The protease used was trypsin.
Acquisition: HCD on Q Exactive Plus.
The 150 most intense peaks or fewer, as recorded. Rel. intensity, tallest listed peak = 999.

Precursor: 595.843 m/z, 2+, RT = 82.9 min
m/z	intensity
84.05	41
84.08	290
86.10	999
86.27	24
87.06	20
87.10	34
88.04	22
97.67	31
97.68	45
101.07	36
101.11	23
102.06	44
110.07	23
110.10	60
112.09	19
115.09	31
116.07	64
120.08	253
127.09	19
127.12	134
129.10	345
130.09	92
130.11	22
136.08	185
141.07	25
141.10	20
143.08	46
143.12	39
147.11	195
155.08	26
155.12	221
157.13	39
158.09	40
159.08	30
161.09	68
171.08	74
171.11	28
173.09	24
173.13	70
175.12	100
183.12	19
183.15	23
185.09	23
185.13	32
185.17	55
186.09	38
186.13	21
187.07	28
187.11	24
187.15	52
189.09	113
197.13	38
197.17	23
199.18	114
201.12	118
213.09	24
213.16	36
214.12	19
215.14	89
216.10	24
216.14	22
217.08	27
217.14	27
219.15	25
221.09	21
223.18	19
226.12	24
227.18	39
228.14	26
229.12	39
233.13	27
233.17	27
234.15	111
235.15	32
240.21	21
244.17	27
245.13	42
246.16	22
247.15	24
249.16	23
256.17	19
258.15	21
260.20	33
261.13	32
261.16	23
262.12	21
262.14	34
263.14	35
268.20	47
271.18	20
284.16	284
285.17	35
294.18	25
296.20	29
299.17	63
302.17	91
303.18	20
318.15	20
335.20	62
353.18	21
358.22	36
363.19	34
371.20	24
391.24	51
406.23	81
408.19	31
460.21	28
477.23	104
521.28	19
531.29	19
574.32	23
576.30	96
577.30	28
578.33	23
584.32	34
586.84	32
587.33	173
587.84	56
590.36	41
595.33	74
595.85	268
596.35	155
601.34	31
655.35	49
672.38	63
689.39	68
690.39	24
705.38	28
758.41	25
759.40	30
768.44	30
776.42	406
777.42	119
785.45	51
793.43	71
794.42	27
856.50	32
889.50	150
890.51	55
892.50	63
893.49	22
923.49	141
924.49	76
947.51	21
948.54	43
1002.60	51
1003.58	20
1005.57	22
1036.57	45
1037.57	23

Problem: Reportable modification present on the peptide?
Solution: Yes. Mods: an acetaldehyde adduct on the N-terminus.

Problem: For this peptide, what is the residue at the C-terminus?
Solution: Residue: lysine (K).

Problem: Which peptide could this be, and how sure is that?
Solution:
1. [Delta:H(2)C(2)]-KLFADAIATSK | 0.85

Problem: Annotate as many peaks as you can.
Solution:
- y1, 147.11
- y2, 234.15
- y3, 335.20
- y4, 406.23
- y6, 590.36
- y7, 705.38
- y8, 776.42
- y9, 923.49
- y10, 1036.57
- b1, 155.12
- b2, 268.20
- b5, 601.34
- b6, 672.38
- b7, 785.45
- b8, 856.50
- y1-H2O, 129.10
- y1-NH3, 130.09
- y2-H2O, 216.14
- y8-H2O, 758.41
- y8-NH3, 759.40
- b5-NH3, 584.32
- b6-NH3, 655.35
- b7-NH3, 768.44
- a1, 127.12
- a2, 240.21
- prec-H2O(2+), 586.84
- prec-NH3(2+), 587.33
- prec(2+), 595.85
- int. AT-H2O, 155.08
- int. AI-CO, 157.13
- int. AD-CO, 159.08
- int. TS-CO, 161.09
- int. TS-H2O, 171.08
- int. AT, 173.09
- int. AI, 185.13
- int. AD, 187.07
- int. TS, 189.09
- int. LF-CO, 233.17
- int. AIA, 256.17
- int. LF, 261.16
- int. ADAI, 371.20
- imm(K-NH3), 84.08
- imm(L/I), 86.10
- imm(D), 88.04
- imm(K), 101.11
- imm(F), 120.08
- imm(L/I) 13C, 87.10
- y1-H2O 13C, 130.11
- y2 13C, 235.15
- prec-NH3(2+) 13C, 587.84
- y8 13C, 777.42
- y9 13C, 924.49
- y10 13C, 1037.57

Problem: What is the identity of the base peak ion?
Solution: That peak, m/z 86.10, is imm(L/I): the immonium ion of leucine or isoleucine.